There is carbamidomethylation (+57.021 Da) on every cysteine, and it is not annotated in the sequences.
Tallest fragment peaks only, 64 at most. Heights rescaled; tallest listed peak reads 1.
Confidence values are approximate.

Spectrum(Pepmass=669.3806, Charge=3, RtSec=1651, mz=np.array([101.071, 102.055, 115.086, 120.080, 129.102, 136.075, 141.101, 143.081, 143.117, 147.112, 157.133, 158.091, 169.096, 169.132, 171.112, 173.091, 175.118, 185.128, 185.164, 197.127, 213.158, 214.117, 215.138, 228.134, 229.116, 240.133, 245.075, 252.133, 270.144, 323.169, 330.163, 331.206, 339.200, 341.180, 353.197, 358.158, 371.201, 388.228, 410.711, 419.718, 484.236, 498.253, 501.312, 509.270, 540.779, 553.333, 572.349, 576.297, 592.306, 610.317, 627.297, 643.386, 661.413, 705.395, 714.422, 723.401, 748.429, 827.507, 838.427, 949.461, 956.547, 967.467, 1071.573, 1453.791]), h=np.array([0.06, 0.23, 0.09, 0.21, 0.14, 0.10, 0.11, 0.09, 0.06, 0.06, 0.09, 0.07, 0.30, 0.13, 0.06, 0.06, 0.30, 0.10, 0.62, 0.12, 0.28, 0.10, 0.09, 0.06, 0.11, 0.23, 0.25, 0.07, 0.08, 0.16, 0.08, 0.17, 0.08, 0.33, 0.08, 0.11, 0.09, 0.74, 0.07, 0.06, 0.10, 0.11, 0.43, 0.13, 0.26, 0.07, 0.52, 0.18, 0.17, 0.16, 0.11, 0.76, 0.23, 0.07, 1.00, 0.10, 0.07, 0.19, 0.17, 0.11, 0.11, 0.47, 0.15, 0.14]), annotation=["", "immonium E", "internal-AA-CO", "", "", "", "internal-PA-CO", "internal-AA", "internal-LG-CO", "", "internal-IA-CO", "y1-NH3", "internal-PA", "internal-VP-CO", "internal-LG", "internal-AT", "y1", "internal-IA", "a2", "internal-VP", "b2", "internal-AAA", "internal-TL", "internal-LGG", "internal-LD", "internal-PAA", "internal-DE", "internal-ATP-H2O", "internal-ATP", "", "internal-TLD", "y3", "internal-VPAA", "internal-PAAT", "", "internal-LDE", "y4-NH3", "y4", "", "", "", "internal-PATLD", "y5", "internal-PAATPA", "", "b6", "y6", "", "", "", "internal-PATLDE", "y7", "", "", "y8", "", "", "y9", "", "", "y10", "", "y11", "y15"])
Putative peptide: IVPAATPATLDEIAAALGGVR
Chance of being right: 99%
Modifications: none
Share of listed intensity explained: 75%
Backbone bonds with an ion: 12 of 20
Neutral mass: 2005.120 Da

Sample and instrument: Protease for the digest: trypsin. The mass spectrometer used was Q Exactive HF, with HCD as the fragmentation method.